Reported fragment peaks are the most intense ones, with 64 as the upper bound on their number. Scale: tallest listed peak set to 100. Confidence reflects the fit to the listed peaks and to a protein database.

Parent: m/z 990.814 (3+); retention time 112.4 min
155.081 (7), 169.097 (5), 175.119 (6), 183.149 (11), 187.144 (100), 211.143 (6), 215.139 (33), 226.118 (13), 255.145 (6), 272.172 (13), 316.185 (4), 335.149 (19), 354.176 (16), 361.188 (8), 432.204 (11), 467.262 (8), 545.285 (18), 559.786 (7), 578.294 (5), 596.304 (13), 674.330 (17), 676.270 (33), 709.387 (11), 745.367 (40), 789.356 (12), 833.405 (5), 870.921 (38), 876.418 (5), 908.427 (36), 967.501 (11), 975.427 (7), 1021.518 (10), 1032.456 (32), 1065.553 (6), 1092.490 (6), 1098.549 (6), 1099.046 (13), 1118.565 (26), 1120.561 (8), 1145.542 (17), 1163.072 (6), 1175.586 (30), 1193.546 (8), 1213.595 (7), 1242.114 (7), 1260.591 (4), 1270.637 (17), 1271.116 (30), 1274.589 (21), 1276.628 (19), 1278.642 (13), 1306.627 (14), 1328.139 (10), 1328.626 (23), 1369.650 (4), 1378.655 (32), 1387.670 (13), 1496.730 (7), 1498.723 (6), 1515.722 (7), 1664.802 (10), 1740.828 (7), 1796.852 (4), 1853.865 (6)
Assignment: TITDGGTEFDRIPAGYTGPLYAEIC[Carbamidomethyl]PR
Confidence: confident
PTMs: carbamidomethylation on C25
Monoisotopic mass: 2969.4229 Da
Matched intensity: 57%
Bonds covered: 20 of 26
Taxon: Ruegeria pomeroyi
Stretches of unproven order: T1-I2, D4-G5, G6-T7, F9-D10, P13-A14, G15-Y16
Peak annotations: y1 (175.119); y2 (272.172); y3 (432.204); y4 (545.285); y5 (674.330); y6 (745.367); y7 (908.427); y8 (1021.518); y9 (1118.565); y9(2+) (559.786); y10 (1175.586); y11 (1276.628); y13 (1496.730); y15 (1664.802); y17(2+) (967.501); y19(2+) (1098.549); y20(2+) (1163.072); y22(2+) (1242.114); y24(2+) (1328.139); y25(2+) (1378.655); b2 (215.139); b3 (316.185); b11 (1193.546); b12 (1306.627); y2-17 (255.145); y25-18(2+) (1369.650); a2 (187.144); int(GP) (155.081); int(PA) (169.097); int(IP-28) (183.149); int(IP) (211.143); int(PAG) (226.118); y19(2+) isotope (1099.046)

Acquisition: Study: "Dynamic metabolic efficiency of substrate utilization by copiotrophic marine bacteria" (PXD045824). Organisms in this study: Alteromonas macleodii and Ruegeria pomeroyi DSS-3. The sample: strain: DSS-3; material: cells; medium: acetate. Protease: trypsin. Instrument: Orbitrap Fusion.